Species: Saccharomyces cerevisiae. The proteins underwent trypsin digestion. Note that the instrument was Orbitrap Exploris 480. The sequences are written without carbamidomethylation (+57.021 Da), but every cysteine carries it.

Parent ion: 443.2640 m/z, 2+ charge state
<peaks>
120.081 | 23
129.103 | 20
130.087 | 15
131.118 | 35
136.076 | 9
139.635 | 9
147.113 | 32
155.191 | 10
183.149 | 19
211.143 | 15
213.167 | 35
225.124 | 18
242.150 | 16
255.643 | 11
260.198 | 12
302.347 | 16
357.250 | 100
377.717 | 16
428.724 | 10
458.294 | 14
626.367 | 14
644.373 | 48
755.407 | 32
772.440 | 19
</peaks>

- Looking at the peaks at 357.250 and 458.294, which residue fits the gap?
  The spacing comes out at 101.044. That corresponds to threonine (T), residue mass 101.048.

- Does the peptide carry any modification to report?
  No, there is none to report.

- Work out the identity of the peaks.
  147.113 y(1), 260.198 y(2), 357.250 y(3), 458.294 y(4), 644.373 y(5), 772.440 y(6), 242.150 b(2), 129.103 y(1)-H2O, 130.087 y(1)-NH3, 626.367 y(5)-H2O, 755.407 y(6)-NH3, 377.717 y(6)-H2O++, 225.124 b(2)-NH3, 183.149 internal-PI-CO, 211.143 internal-PI

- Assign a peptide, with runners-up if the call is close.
  1. IQWTPIK (0.99)

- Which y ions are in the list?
  y1, y2, y3, y4, y5 and y6.